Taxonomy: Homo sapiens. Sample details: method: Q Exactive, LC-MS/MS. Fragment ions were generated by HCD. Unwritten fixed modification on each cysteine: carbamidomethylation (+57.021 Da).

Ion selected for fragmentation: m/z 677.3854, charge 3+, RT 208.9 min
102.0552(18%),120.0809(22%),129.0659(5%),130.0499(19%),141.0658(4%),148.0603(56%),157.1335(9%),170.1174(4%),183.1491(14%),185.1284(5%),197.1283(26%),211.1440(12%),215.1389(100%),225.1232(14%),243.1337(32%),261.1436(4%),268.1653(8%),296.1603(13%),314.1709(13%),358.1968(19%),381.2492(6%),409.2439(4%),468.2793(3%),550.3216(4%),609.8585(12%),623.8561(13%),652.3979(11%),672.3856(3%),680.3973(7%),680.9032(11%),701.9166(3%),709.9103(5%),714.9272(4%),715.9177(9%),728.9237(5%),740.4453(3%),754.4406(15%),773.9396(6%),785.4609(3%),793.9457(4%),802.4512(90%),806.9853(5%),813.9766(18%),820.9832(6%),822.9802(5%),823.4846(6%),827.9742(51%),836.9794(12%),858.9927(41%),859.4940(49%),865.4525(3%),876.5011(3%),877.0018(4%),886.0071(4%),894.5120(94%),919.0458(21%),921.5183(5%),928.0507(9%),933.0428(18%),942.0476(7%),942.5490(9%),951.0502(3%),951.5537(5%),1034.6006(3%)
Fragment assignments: 148.0603 [y1] | 261.1436 [y2] | 358.1968 [y3] | 921.5183 [y7] | 1034.6006 [y8] | 652.3979 [y10(2+)] | 709.9103 [y11(2+)] | 773.9396 [y12(2+)] | 802.4512 [y13(2+)] | 858.9927 [y14(2+)] | 894.5120 [y15(2+)] | 951.0502 [y16(2+)] | 243.1337 [b2] | 314.1709 [b3] | 836.9794 [b14(2+)] | 942.0476 [b16(2+)] | 130.0499 [y1-H2O] | 225.1232 [b2-H2O] | 296.1603 [b3-H2O] | 409.2439 [b4-H2O] | 865.4525 [b8-H2O] | 680.9032 [b12-H2O(2+)] | 754.4406 [b13-H2O(2+)] | 827.9742 [b14-H2O(2+)] | 876.5011 [b15-H2O(2+)] | 933.0428 [b16-H2O(2+)] | 102.0552 [a1] | 215.1389 [a2] | 157.1335 [internal LA-CO] | 183.1491 [internal PL-CO] | 185.1284 [internal LA] | 211.1440 [internal PL] | 120.0809 [imm. F] | 859.4940 [y14(2+) iso1] | 877.0018 [b15-H2O(2+) iso1] | 942.5490 [b16(2+) iso1] | 951.5537 [y16(2+) iso1]
Peptide: ELALGQDRILIRFFPLE 99%
Formula: C95H152N24O25 | Cleavages seen: 12 of 16 | Source protein: D-dopachrome decarboxylase (DDT, P30046) | Taxon: Homo sapiens | Observed mass: 2029.134 Da | Order taken from the database: R8-I9, I11-F14